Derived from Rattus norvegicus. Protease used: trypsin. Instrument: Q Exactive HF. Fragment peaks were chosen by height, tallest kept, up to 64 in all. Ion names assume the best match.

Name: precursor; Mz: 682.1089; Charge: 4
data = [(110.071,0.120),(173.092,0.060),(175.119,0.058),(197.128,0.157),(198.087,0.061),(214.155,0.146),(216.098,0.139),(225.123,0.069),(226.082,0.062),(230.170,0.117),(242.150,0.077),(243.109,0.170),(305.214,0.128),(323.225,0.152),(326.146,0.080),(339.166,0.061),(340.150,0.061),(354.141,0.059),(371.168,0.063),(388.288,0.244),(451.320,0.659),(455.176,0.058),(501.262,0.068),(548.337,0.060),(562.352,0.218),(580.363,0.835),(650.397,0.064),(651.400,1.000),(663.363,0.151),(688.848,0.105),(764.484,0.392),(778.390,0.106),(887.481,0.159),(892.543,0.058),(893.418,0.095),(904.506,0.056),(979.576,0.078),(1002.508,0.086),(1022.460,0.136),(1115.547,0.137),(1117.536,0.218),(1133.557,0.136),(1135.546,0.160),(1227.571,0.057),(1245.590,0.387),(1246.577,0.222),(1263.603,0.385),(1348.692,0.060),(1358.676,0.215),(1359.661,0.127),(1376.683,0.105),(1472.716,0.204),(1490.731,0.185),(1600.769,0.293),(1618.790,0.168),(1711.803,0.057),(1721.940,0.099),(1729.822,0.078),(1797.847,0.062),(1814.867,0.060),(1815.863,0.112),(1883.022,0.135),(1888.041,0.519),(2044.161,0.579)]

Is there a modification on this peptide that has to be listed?
Yes, modified as follows: a TMTpro tag on K5 and a TMTpro tag on K18.

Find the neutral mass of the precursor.
Evaluating 4 × (m/z − 1.00728) gives 2724.406 Da.

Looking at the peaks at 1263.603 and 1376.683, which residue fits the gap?
Gap of 113.080 observed, consistent with residue mass 113.084 for leucine or isoleucine (L/I).

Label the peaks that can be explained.
198.087: int(QS-H2O) | 214.155: a2 | 216.098: int(QS) | 225.123: b2-NH3 | 242.150: b2 | 243.109: int(NQ) | 305.214: intact tag | 339.166: b3-H2O | 340.150: b3-NH3 | 371.168: int(NQQ) | 451.320: y1 | 455.176: b4-NH3 | 501.262: b6-H2O^2 | 548.337: int(DK[TMTpro]) | 562.352: y2-H2O | 580.363: y2 | 651.400: y3 | 663.363: int(DDK[TMTpro]) | 688.848: b9^2 | 764.484: y4 | 778.390: int(DDK[TMTpro]D) | 887.481: b5-NH3 | 892.543: y5 | 904.506: b5 | 979.576: y6 | 1002.508: b6-NH3 | 1117.536: b7-NH3 | 1245.590: b8-H2O | 1246.577: b8-NH3 | 1263.603: b8 | 1348.692: a9 | 1358.676: b9-H2O | 1359.661: b9-NH3 | 1376.683: b9 | 1472.716: b10-H2O | 1490.731: b10 | 1600.769: b11-H2O | 1618.790: b11 | 1729.822: b12-NH3 | 1815.863: b13-H2O

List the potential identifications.
QLDDK[TMTpro]DDEINQQSQLAEK[TMTpro] (confidence 99%)

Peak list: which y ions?
y1, y2, y3, y4, y5 and y6.

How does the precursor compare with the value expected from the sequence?
Taking 682.1089 as the calculated m/z, the error equals +0.1 ppm.

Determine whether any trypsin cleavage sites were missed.
The count is 1, after K5.

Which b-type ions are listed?
b2, b5, b8, b9, b10 and b11.